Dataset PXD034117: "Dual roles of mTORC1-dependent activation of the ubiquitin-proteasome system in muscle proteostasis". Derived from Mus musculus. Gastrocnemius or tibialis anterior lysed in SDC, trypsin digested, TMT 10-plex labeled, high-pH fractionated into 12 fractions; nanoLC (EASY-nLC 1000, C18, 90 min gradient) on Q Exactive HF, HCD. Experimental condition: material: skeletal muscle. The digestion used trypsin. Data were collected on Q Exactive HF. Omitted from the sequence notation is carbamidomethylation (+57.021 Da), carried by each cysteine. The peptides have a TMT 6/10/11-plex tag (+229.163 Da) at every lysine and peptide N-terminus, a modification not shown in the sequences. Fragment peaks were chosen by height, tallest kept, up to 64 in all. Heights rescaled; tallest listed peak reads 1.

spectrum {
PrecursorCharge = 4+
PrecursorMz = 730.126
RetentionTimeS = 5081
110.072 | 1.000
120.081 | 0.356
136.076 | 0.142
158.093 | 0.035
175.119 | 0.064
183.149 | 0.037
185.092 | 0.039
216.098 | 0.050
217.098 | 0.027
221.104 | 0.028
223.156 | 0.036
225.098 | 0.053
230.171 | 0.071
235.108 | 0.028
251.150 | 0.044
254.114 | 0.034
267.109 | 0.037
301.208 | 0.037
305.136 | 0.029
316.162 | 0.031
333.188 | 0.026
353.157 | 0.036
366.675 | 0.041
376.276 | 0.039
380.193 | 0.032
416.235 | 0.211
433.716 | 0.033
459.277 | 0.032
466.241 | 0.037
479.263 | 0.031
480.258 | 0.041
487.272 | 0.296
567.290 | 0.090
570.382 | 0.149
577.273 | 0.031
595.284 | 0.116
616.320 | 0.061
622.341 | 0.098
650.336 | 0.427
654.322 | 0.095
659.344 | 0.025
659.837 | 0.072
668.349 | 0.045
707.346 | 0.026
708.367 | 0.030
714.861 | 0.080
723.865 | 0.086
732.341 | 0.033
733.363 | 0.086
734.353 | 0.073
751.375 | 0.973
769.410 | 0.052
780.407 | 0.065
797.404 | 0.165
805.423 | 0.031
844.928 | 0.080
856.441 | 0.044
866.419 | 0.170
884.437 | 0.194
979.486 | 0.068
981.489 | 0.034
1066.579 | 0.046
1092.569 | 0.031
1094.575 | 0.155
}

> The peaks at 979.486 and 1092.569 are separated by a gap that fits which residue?
That is a gap of 113.083, so it matches leucine or isoleucine (L/I) (residue mass 113.084).

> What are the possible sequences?
ADAYFSPIHSQLEHLLDPSSFTGR
Probability correct: 0.99

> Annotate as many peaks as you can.
m/z 175.119: y(1)
m/z 333.188: y(3)
m/z 480.258: y(4)
m/z 567.290: y(5)
m/z 654.322: y(6)
m/z 751.375: y(7)
m/z 979.486: y(9)
m/z 1092.569: y(10)
m/z 301.208: b(1)
m/z 416.235: b(2)
m/z 487.272: b(3)
m/z 650.336: b(4)
m/z 797.404: b(5)
m/z 884.437: b(6)
m/z 981.489: b(7)
m/z 1094.575: b(8)
m/z 616.320: b(9)^2+
m/z 659.837: b(10)^2+
m/z 723.865: b(11)^2+
m/z 780.407: b(12)^2+
m/z 844.928: b(13)^2+
m/z 158.093: y(1)-NH3
m/z 316.162: y(3)-NH3
m/z 733.363: y(7)-H2O
m/z 734.353: y(7)-NH3
m/z 866.419: b(6)-H2O
m/z 714.861: b(11)-H2O^2+
m/z 459.277: a(3)
m/z 622.341: a(4)
m/z 769.410: a(5)
m/z 856.441: a(6)
m/z 1066.579: a(8)
m/z 185.092: int SP
m/z 216.098: int SQ
m/z 223.156: int IH-CO
m/z 225.098: int HS
m/z 235.108: int AY
m/z 251.150: int IH
m/z 267.109: int EH
m/z 353.157: int HSQ
m/z 380.193: int LEH
m/z 466.241: int IHSQ
m/z 479.263: int HLLD
m/z 110.072: imm H
m/z 120.081: imm F
m/z 136.076: imm Y
m/z 230.171: tag ion

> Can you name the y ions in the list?
y1, y3, y4, y5, y6, y7, y9 and y10.

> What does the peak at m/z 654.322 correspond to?
For m/z 654.322, the assignment is y(6): the last 6 residues (SSFTGR), charge 1+.

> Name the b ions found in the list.
b1, b2, b3, b4, b5, b6, b7, b8, b9, b10, b11, b12 and b13.